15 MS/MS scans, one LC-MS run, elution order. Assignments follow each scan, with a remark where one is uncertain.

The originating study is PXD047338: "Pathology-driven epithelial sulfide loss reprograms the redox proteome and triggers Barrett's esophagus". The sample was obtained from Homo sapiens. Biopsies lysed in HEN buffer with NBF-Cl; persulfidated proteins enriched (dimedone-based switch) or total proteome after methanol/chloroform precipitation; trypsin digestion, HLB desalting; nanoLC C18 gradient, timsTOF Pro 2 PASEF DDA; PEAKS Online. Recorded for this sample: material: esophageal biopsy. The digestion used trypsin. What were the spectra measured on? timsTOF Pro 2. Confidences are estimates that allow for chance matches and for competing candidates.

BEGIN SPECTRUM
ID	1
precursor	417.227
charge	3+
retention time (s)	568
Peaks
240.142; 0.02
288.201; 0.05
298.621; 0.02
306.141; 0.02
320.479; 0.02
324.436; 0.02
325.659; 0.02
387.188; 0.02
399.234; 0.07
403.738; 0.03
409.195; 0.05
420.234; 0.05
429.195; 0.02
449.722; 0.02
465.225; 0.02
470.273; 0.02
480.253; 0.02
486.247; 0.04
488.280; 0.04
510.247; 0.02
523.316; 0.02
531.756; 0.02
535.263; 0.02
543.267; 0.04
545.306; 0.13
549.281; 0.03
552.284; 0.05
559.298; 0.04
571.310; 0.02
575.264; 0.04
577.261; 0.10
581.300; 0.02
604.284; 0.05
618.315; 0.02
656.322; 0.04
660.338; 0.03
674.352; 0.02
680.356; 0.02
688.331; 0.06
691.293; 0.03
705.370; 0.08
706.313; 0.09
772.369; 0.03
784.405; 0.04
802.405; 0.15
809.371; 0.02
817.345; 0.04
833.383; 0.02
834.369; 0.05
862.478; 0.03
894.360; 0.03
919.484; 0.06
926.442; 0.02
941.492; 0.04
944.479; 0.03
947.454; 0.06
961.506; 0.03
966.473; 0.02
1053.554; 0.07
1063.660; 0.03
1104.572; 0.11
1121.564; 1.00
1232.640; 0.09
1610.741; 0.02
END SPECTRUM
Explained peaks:
| m/z | ion |
|---|---|
| 288.201 | y2 |
| 545.306 | y4 |
| 674.352 | y5 |
| 802.405 | y7 |
| 1121.564 | y9 |
| 705.370 | b6 |
| 399.234 | y3-NH3 |
| 784.405 | y7-H2O |
| 941.492 | y8-NH3 |
| 552.284 | y9-H2O++ |
| 559.298 | b5-NH3 |
| 688.331 | b6-NH3 |
| 409.195 | b7-NH3++ |
Putative peptide: KYRGAEEQLR, very strong, 99%
PTMs: none
Bond coverage: 5 of 9
Residues whose order the peaks leave open: Y2-R3, G4-A5, E7-Q8, L9-R10

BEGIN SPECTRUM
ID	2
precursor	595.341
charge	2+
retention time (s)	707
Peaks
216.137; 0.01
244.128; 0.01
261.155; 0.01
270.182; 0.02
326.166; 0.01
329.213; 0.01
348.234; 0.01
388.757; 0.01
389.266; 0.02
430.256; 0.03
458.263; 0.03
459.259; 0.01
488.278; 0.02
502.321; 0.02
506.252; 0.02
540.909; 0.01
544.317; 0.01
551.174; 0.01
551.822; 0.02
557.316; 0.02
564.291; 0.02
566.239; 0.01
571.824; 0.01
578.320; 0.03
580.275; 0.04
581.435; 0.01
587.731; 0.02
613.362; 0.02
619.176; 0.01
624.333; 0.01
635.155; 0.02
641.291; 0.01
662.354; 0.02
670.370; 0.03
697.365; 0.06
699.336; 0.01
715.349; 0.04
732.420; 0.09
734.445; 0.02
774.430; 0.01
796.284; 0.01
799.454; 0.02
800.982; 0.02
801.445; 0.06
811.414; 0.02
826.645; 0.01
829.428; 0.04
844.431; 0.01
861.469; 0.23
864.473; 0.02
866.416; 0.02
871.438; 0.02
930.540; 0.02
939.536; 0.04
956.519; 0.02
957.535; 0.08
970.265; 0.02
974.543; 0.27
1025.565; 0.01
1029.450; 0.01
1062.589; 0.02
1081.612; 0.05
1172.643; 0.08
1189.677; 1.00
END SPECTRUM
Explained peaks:
| m/z | ion |
|---|---|
| 261.155 | y2 |
| 732.420 | y6 |
| 861.469 | y7 |
| 974.543 | y8 |
| 551.822 | y9++ |
| 216.137 | b2 |
| 329.213 | b3 |
| 458.263 | b4 |
| 801.445 | b7 |
| 244.128 | y2-NH3 |
| 613.362 | y5-H2O |
| 844.431 | y7-NH3 |
| 957.535 | y8-NH3 |
| 1025.565 | b9-H2O |
| 1189.677 | p |
Putative peptide: SKIETEIKNK, very strong, 99%
PTMs: none
Bond coverage: 6 of 9
Residues whose order the peaks leave open: T5-I7, N9-K10

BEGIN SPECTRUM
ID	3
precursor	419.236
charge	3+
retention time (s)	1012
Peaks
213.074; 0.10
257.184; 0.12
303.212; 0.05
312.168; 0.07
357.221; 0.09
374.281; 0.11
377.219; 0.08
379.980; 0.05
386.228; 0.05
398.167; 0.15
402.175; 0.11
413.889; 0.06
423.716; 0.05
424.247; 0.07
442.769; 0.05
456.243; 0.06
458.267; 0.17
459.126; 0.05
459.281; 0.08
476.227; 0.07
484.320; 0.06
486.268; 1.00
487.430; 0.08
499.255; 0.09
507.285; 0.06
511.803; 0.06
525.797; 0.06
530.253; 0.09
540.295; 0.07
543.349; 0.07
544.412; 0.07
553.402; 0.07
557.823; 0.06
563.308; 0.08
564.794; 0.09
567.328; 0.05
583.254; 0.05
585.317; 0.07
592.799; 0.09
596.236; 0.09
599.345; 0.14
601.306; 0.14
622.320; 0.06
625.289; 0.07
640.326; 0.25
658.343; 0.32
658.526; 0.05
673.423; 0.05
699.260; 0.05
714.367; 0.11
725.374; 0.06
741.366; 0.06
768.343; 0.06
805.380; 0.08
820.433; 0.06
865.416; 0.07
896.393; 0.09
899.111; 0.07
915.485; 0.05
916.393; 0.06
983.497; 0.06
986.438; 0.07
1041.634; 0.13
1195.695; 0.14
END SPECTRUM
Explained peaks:
| m/z | ion |
|---|---|
| 374.281 | y3 |
| 673.423 | y6 |
| 768.343 | b7-NH3 |
Putative peptide: ENELPTTPVKK, weak, 45%; or KNELPDGLNKK, very weak, 15%
The evidence is split between these peptides.

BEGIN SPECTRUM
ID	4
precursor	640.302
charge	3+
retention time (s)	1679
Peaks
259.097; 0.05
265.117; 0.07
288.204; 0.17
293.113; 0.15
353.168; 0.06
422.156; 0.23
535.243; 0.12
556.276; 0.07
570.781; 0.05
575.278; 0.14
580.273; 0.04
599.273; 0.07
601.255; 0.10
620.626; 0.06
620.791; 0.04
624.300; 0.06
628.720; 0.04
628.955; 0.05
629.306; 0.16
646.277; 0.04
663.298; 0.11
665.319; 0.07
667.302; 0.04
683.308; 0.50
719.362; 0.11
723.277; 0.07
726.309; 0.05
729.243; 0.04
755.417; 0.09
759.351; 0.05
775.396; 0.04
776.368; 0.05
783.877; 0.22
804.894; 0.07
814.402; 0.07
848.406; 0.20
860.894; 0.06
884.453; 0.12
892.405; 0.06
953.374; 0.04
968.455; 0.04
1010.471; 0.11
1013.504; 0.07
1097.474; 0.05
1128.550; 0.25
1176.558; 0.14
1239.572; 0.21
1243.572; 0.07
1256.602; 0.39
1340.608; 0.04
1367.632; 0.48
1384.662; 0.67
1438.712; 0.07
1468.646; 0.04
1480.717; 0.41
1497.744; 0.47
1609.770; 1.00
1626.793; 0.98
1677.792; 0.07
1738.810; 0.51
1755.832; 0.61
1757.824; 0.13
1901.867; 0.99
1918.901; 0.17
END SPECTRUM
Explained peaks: -
Putative peptide: not identified

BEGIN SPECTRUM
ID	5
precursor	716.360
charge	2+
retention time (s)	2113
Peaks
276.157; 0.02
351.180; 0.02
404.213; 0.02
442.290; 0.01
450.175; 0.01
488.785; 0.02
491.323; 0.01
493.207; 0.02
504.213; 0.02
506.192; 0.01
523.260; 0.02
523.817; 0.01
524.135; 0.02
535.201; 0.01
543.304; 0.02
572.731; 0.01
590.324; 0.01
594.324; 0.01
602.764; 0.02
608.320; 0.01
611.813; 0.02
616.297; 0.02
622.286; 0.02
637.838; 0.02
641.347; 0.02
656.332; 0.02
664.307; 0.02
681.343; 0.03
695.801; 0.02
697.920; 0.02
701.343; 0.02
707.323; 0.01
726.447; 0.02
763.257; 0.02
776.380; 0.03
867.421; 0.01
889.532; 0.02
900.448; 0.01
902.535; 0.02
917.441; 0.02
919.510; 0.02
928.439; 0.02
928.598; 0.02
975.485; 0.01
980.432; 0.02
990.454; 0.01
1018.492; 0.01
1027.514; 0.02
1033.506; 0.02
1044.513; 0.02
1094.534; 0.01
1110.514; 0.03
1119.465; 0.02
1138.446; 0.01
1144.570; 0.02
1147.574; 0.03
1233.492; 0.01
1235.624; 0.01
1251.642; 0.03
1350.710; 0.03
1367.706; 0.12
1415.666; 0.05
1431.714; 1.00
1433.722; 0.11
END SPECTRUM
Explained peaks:
| m/z | ion |
|---|---|
| 276.157 | y2 |
| 404.213 | y3 |
| 776.380 | y7 |
| 980.432 | y9 |
| 656.332 | b6 |
| 1431.714 | p |
Putative peptide: [-17.0265]-QVLKGM[+15.9949]SDVAQEK, strong, 90%
PTMs: cyclisation to pyroglutamate on the N-terminus and oxidation on M6
Bond coverage: 4 of 12
Residues whose order the peaks leave open: Q1-K4, G5-M6, S7-A10, E12-K13

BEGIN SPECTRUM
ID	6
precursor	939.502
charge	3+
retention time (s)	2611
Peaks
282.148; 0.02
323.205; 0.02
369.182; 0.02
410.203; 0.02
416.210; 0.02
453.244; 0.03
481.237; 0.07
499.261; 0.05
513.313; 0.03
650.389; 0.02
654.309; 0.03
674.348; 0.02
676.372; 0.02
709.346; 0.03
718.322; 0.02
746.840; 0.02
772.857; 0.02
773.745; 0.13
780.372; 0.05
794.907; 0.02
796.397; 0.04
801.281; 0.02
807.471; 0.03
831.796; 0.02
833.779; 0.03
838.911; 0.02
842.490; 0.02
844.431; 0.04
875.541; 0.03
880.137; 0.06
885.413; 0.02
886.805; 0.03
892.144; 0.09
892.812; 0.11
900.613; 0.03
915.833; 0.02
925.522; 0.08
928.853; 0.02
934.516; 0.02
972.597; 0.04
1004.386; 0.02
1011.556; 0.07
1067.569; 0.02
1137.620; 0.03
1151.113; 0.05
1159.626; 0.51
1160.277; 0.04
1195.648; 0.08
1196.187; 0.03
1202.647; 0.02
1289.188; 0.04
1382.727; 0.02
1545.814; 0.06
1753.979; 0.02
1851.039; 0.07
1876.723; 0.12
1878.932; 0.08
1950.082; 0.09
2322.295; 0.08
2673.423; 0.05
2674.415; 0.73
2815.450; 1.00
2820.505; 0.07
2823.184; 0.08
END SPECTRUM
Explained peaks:
| m/z | ion |
|---|---|
| 650.389 | y6 |
| 875.541 | y8 |
| 972.597 | y9 |
| 1950.082 | y19 |
| 1159.626 | y23++ |
| 1289.188 | y26++ |
| 2674.415 | y27 |
| 892.144 | y27+++ |
| 1151.113 | y23-NH3++ |
| 410.203 | b5-H2O |
| 481.237 | b6-H2O |
| 323.205 | PPK internal |
Putative peptide: AAPSTAPAEATPPKPGEAEAPPKHPGVLK, strong, 90%
PTMs: none
Bond coverage: 7 of 28
Residues whose order the peaks leave open: S4-A6, P7-A10, T11-A20, P22-K23, H24-K29

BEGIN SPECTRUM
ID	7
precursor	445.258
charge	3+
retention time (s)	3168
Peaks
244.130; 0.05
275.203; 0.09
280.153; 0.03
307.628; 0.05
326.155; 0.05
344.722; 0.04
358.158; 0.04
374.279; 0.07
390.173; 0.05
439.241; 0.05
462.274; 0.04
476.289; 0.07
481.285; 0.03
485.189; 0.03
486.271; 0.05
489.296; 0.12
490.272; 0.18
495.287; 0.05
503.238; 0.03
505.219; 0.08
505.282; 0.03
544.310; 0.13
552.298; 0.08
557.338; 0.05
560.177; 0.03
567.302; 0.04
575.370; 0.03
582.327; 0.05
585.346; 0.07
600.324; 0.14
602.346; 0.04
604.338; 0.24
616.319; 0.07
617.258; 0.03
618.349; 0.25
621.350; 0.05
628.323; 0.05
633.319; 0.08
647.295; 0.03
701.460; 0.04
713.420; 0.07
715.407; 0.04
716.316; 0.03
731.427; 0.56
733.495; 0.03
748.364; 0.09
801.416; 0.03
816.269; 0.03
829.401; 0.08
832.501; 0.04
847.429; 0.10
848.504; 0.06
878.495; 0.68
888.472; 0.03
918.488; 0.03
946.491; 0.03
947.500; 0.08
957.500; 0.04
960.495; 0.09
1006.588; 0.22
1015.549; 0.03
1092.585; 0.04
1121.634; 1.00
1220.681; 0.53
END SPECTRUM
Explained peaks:
| m/z | ion |
|---|---|
| 275.203 | y2 |
| 374.279 | y3 |
| 489.296 | y4 |
| 618.349 | y5 |
| 731.427 | y6 |
| 878.495 | y7 |
| 1006.588 | y8 |
| 1121.634 | y9 |
| 1220.681 | y10 |
| 960.495 | b8 |
| 600.324 | y5-H2O |
| 713.420 | y6-H2O |
| 495.287 | y8-NH3++ |
| 552.298 | y9-H2O++ |
| 602.346 | y10-NH3++ |
| 585.346 | b5-H2O |
| 244.130 | DK internal |
| 358.158 | LED internal |
Putative peptide: LVDKFLEDVKK, very strong, 99%
PTMs: none
Bond coverage: 9 of 10
Residues whose order the peaks leave open: none

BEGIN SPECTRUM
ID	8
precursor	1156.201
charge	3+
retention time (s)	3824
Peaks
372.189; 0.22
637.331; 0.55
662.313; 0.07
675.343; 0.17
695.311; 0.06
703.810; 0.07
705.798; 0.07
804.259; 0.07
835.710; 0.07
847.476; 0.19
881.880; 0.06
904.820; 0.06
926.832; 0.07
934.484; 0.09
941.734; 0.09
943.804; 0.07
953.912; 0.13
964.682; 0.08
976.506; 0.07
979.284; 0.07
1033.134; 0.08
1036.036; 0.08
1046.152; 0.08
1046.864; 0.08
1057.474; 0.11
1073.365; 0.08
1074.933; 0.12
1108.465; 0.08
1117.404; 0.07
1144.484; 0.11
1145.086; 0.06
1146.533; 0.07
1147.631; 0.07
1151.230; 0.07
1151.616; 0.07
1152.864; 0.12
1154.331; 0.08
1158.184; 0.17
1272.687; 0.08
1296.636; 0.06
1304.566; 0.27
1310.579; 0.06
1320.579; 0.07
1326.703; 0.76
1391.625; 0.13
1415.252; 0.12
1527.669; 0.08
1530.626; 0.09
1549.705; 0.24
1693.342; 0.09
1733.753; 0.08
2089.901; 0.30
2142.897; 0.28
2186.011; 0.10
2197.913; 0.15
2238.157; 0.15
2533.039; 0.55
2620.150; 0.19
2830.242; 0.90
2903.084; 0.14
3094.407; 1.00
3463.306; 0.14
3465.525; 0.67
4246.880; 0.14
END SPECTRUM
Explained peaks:
| m/z | ion |
|---|---|
| 1108.465 | y10 |
| 1304.566 | y12 |
| 1391.625 | y13 |
| 1549.705 | y15 |
| 2089.901 | y21 |
| 2533.039 | y26 |
| 2620.150 | y27 |
| 1310.579 | y27++ |
| 2830.242 | y29 |
| 372.189 | b4 |
| 637.331 | b7 |
| 847.476 | b9 |
| 934.484 | b10 |
Putative peptide: ATAQPPAPLSPDSGSPSPDSGSASPVEEEDVGSSEK, strong, 90%
PTMs: none
Bond coverage: 9 of 35
Residues whose order the peaks leave open: A1-Q4, P5-A7, P8-L9, P11-S15, P16-G21, S22-A23, P25-V26, E27-K36

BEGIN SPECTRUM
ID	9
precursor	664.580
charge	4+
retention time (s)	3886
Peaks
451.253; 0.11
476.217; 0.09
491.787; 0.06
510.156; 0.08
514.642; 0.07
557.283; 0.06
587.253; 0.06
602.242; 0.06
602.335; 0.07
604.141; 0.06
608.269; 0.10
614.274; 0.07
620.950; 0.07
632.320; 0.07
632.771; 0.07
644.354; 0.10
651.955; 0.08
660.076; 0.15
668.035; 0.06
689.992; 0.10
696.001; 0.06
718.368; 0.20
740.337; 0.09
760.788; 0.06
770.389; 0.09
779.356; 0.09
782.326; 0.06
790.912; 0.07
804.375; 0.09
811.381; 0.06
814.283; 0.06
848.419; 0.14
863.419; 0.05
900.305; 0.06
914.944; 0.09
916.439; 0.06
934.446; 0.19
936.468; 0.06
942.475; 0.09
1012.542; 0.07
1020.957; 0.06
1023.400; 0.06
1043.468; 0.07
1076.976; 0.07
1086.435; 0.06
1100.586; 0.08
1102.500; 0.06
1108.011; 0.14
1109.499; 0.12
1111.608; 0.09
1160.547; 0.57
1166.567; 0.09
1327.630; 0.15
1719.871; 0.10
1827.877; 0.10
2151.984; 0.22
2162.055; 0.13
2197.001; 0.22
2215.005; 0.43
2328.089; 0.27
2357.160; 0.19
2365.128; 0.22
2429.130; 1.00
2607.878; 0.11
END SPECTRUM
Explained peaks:
| m/z | ion |
|---|---|
| 718.368 | y6 |
| 934.446 | y8 |
| 1160.547 | y10 |
| 1827.877 | y15 |
| 1043.468 | y17++ |
| 696.001 | y17+++ |
| 2215.005 | y18 |
| 1108.011 | y18++ |
| 2328.089 | y19 |
| 2429.130 | y20 |
| 916.439 | y8-H2O |
| 2197.001 | y18-H2O |
| 2365.128 | y20-CH4SO |
| 2162.055 | b18-H2O |
| 660.076 | p-H2O++++ |
Putative peptide: LITLEEEM[+15.9949]TKYKPESEELTAER, strong, 90%
PTMs: oxidation on M8
Bond coverage: 8 of 21
Residues whose order the peaks leave open: M8-K12, P13-E14, S15-E16, E17-R22

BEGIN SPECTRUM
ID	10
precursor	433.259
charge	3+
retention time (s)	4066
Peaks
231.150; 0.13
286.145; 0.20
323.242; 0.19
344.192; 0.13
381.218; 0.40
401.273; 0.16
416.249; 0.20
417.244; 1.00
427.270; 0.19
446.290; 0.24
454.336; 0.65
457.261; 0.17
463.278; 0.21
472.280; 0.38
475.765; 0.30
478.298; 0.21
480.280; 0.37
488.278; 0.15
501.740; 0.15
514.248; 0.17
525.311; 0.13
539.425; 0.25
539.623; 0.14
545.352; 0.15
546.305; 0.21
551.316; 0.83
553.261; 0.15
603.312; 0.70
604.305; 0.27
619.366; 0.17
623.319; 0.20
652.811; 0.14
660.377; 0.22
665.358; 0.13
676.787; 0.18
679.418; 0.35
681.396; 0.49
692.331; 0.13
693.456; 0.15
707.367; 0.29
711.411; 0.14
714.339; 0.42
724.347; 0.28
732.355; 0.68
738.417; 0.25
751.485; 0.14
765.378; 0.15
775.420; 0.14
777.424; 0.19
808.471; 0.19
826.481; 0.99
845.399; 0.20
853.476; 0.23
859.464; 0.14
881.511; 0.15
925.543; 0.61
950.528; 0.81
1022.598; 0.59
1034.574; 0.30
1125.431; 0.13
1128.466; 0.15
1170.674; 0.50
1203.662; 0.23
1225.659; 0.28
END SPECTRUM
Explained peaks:
| m/z | ion |
|---|---|
| 381.218 | y3 |
| 480.280 | y4 |
| 551.316 | y5 |
| 679.418 | y6 |
| 826.481 | y7 |
| 925.543 | y8 |
| 463.278 | y8++ |
| 1022.598 | y9 |
| 619.366 | b5 |
| 808.471 | y7-H2O |
Putative peptide: KFPVFKAVSFK, very strong, 98%
PTMs: none
Bond coverage: 7 of 10
Residues whose order the peaks leave open: K1-F2, S9-K11

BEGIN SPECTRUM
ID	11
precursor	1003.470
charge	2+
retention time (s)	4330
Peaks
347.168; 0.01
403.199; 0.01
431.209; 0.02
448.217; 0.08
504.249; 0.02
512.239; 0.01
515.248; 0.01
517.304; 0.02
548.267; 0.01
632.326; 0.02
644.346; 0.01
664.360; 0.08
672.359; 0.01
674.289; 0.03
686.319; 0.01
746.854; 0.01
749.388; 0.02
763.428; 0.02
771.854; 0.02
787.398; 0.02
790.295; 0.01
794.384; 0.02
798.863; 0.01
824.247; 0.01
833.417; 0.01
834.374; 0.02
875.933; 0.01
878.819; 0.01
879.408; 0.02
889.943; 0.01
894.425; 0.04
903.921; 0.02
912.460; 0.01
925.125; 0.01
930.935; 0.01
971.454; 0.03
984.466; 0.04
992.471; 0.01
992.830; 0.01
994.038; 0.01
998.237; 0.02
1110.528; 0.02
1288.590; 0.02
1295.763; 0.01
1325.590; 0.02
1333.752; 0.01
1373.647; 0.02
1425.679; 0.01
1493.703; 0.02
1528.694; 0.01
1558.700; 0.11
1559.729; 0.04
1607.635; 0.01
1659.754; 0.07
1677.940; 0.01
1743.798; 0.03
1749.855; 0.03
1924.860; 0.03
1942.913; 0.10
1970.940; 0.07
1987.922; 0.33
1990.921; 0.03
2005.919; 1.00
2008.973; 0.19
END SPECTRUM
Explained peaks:
| m/z | ion |
|---|---|
| 517.304 | y4 |
| 664.360 | y5 |
| 763.428 | y6 |
| 1558.700 | y13 |
| 1659.754 | y14 |
| 903.921 | y15++ |
| 347.168 | b3 |
| 448.217 | b4 |
| 930.935 | y16-NH3++ |
| 971.454 | p-CH4SO++ |
| 2005.919 | p |
Putative peptide: QAFTPSSTM[+15.9949]M[+15.9949]EVFLQEK, strong, 90%
PTMs: oxidation on M9 and oxidation on M10
Bond coverage: 6 of 16
Residues whose order the peaks leave open: Q1-A2, P5-E11, L14-K17

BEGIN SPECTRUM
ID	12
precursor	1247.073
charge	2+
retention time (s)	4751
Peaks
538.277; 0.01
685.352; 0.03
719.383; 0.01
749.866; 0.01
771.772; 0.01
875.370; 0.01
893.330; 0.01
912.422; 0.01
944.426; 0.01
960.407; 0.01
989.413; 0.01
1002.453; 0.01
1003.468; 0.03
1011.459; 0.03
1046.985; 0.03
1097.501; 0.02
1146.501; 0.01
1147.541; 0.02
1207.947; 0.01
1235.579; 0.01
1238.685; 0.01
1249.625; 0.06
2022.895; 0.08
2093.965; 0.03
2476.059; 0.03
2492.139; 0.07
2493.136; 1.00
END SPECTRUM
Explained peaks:
| m/z | ion |
|---|---|
| 685.352 | y6 |
| 1147.541 | y10 |
| 1011.459 | y18++ |
| 1046.985 | y19++ |
| 1097.501 | y20++ |
| 912.422 | b9 |
| 1146.501 | b11 |
| 2022.895 | b19 |
| 1002.453 | y18-H2O++ |
| 2493.136 | p |
Putative peptide: AEVTAPDVEM[+15.9949]SLSSM[+15.9949]EVDVQAPR, strong, 90%
PTMs: oxidation on M10 and oxidation on M15
Bond coverage: 8 of 22
Residues whose order the peaks leave open: A1-V3, P6-E9, M10-S11, L12-S13, S14-V17, D18-V19, Q20-R23

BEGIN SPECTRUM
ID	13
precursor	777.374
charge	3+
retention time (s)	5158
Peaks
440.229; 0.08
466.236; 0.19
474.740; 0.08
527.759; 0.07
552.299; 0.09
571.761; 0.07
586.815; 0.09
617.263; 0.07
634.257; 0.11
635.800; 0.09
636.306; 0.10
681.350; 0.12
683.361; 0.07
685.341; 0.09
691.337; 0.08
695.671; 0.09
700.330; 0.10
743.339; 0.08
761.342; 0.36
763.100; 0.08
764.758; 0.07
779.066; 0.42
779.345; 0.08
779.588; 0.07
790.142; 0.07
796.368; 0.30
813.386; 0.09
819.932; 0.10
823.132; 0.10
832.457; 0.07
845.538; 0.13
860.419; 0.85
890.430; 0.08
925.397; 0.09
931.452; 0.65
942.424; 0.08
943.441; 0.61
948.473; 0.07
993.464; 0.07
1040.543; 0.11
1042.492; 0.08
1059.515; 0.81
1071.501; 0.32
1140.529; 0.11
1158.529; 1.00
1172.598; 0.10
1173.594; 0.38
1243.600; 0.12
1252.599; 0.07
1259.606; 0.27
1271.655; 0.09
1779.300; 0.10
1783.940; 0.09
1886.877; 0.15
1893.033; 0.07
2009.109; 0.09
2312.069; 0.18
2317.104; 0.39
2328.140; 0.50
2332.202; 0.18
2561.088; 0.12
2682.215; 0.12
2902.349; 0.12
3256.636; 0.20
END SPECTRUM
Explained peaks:
| m/z | ion |
|---|---|
| 552.299 | y4 |
| 681.350 | y5 |
| 796.368 | y6 |
| 943.441 | y7 |
| 1071.501 | y8 |
| 1158.529 | y9 |
| 636.306 | y10++ |
| 700.330 | y11++ |
| 761.342 | b6 |
| 860.419 | b7 |
| 931.452 | b8 |
| 466.236 | b8++ |
| 1059.515 | b9 |
| 1172.598 | b10 |
| 1259.606 | b11 |
| 779.345 | y6-NH3 |
| 1140.529 | y9-H2O |
| 691.337 | y11-H2O++ |
| 743.339 | b6-H2O |
| 1042.492 | b9-NH3 |
| 685.341 | b12-H2O++ |
Putative peptide: KEVM[+15.9949]QEVAQLSQFDEELYK, very strong, 99%
PTMs: oxidation on M4
Bond coverage: 10 of 18
Residues whose order the peaks leave open: K1-E6, E16-K19

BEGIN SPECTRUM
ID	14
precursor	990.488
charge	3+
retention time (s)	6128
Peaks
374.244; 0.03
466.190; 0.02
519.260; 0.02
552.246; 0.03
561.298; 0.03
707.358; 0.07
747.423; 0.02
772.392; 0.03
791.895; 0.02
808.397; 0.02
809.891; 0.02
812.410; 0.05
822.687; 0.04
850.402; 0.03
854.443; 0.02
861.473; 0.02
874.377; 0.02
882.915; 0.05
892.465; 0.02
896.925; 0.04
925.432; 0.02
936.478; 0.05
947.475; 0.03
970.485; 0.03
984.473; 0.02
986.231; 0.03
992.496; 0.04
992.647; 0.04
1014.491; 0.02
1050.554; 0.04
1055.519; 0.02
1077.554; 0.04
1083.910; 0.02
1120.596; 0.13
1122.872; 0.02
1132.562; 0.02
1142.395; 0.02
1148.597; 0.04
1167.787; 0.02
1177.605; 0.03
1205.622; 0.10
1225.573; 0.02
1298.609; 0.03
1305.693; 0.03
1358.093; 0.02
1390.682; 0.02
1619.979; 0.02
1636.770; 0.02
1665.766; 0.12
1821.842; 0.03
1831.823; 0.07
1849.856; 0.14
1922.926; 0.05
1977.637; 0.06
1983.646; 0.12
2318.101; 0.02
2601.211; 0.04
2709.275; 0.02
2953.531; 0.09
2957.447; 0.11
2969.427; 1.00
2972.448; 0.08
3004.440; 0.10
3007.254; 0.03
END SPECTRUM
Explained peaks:
| m/z | ion |
|---|---|
| 374.244 | y3 |
| 861.473 | y7 |
| 1077.554 | y9 |
| 1148.597 | y10 |
| 1205.622 | y11 |
| 896.925 | y16++ |
| 1849.856 | y17 |
| 925.432 | y17++ |
| 707.358 | b5 |
| 808.397 | b6 |
| 936.478 | b7 |
| 1120.596 | b9 |
| 1177.605 | b10 |
| 1665.766 | b14 |
| 882.915 | b15++ |
| 1821.842 | b16 |
| 1298.609 | b23++ |
| 2709.275 | b24 |
| 1831.823 | y17-H2O |
| 984.473 | p-H2O+++ |
| 2969.427 | p |
Putative peptide: FRQQFTQLAGPDM[+15.9949]EVGATDLM[+15.9949]NILNK, strong, 90%
PTMs: oxidation on M13 and oxidation on M21
Bond coverage: 12 of 25
Residues whose order the peaks leave open: F1-F5, L8-A9, P11-E14, T18-D19, L20-I23, N25-K26

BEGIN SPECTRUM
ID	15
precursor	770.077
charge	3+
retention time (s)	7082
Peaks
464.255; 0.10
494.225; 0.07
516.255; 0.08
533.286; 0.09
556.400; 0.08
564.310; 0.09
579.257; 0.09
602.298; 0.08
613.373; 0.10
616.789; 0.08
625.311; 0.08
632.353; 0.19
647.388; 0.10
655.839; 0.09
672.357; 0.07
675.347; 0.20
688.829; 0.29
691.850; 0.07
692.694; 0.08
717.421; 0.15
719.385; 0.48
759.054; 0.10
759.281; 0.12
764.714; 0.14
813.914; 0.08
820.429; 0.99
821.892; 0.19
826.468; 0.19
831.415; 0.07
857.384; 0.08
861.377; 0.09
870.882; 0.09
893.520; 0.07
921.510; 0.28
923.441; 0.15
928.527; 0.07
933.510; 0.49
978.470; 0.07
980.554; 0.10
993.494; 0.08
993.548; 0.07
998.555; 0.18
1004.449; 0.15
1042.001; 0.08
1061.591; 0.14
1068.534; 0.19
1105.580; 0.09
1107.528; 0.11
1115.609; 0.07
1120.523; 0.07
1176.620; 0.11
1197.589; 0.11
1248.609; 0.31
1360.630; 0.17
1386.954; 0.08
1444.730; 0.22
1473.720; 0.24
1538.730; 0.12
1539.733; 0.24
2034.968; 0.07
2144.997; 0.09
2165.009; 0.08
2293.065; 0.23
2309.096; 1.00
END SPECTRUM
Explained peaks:
| m/z | ion |
|---|---|
| 717.421 | y7 |
| 921.510 | y9 |
| 1068.534 | y10 |
| 1197.589 | y11 |
| 655.839 | y12++ |
| 826.468 | b8 |
| 464.255 | b9++ |
| 998.555 | b10 |
| 1444.730 | b14 |
| 980.554 | b10-H2O |
Putative peptide: RASTPISITALEM[+15.9949]GFAVTAISR, strong, 90%
PTMs: oxidation on M13
Bond coverage: 8 of 21
Residues whose order the peaks leave open: R1-I8, A16-R22